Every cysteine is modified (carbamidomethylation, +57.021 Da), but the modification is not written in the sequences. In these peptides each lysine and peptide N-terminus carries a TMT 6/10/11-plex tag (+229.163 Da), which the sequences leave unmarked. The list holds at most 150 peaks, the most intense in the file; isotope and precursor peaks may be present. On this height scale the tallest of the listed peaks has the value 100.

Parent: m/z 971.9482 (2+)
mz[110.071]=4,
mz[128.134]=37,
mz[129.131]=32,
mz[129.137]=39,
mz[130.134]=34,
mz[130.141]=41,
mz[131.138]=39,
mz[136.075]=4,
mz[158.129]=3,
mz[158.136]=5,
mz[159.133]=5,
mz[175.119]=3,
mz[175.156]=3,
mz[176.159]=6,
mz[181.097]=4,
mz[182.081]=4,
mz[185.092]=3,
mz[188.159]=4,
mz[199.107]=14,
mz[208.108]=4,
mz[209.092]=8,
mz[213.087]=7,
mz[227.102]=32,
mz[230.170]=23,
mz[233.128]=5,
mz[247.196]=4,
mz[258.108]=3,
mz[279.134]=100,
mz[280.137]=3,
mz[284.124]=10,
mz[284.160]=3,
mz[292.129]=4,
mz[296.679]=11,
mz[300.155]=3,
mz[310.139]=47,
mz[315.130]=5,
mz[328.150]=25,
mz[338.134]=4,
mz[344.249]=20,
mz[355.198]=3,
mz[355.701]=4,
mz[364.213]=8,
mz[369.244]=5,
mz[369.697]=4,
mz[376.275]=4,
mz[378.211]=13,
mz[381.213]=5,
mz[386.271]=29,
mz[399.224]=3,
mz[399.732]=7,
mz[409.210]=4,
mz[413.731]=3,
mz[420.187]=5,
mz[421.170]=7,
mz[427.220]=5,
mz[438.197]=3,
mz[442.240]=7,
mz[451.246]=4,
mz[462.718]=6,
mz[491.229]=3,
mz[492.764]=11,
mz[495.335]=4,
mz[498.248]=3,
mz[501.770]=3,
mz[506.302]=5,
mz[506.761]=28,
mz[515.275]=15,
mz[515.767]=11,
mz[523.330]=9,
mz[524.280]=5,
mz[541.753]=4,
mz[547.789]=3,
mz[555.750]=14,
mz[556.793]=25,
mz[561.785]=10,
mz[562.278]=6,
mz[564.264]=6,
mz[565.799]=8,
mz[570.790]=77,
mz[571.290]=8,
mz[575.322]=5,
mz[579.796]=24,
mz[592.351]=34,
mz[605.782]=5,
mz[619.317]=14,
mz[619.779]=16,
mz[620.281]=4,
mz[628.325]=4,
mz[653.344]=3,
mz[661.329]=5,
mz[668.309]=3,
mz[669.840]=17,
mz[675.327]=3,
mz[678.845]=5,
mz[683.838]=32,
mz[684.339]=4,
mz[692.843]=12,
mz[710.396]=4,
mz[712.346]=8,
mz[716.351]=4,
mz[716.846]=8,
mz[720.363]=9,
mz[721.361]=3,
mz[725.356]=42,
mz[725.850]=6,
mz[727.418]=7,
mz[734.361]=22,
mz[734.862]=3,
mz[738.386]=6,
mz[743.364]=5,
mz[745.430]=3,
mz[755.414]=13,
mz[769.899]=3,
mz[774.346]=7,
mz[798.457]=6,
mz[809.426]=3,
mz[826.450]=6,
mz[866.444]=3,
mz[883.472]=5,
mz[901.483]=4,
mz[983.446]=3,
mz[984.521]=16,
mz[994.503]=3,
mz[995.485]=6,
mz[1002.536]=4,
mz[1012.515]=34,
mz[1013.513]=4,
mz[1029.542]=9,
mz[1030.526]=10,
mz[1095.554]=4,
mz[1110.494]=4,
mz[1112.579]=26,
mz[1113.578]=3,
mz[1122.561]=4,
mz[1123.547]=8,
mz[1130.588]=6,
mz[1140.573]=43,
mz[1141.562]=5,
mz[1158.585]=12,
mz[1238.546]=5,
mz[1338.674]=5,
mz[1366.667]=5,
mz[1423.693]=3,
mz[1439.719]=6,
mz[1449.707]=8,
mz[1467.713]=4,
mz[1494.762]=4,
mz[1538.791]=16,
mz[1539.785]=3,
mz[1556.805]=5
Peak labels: y1 +Y (182.081) | y2 +P (279.134) | b1 +R (386.271) | b2 +H (523.330) | b7 (1110.494) | b7^2+ (555.750) | b8 +Q (1238.546) | b8^2+ (619.779) | b9^2+ +P (668.309) | b2-NH3 (506.302) | b3-H3PO4 (592.351) | b4-H3PO4 (755.414) | b5-H3PO4 (826.450) | b6-H3PO4 (883.472) | b7-H3PO4 (1012.515) | b7-H3PO4^2+ (506.761) | b8-H3PO4 (1140.573) | b8-H3PO4^2+ (570.790) | b9-H3PO4^2+ (619.317) | b10-H3PO4 (1366.667) | b10-H3PO4^2+ (683.838) | b11-H3PO4 (1467.713) | b11-H3PO4^2+ (734.361) | b11-H2O^2+ (774.346) | a2 (495.335) | internal PE-CO (199.107) | internal PE-H2O (209.092) | internal PE (227.102) | internal EQ (258.108) | internal YAG (292.129) | internal PET-H2O (310.139) | internal GEQ (315.130) | internal PET (328.150) | internal YAGE (421.170) | internal PETV (427.220) | imm(H) (110.071) | imm(Y) (136.075) | cleaved tag (230.170) | tag reporter (128.134) | tag reporter (129.131) | tag reporter (129.137) | tag reporter (130.134) | tag reporter (130.141) | tag reporter (131.138) | y2 isotope (280.137) | b8-H3PO4^2+ isotope (571.290) | b8^2+ isotope (620.281) | b10-H3PO4^2+ isotope (684.339) | b11-H3PO4^2+ isotope (734.862) | b7-H3PO4 isotope (1013.513)
Suggested sequence: RHS(+79.97)YAGEQPETVPY - 99%
Chemical formula: C80[13C]4H125N21[15N]O29P
Precursor mass error: -0.3 ppm
Bonds covered: 7 of 13
Protein: Protein FAM83B (FAM83B, Q5T0W9)
Position in protein: 386-399
Organism: Homo sapiens
Neutral mass: 1941.882 Da
Order not fixed by the main ion series: S3-E7, E10-V12

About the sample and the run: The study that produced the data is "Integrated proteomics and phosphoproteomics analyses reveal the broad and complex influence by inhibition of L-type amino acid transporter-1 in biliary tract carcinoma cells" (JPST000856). This one is from Homo sapiens. Sample conditions: strain: KKU-213; material: biliary tract cancer cells; extract: IMAC phosphopeptide enrichment. Peptides were generated by digestion with trypsin. Instrument = Q Exactive.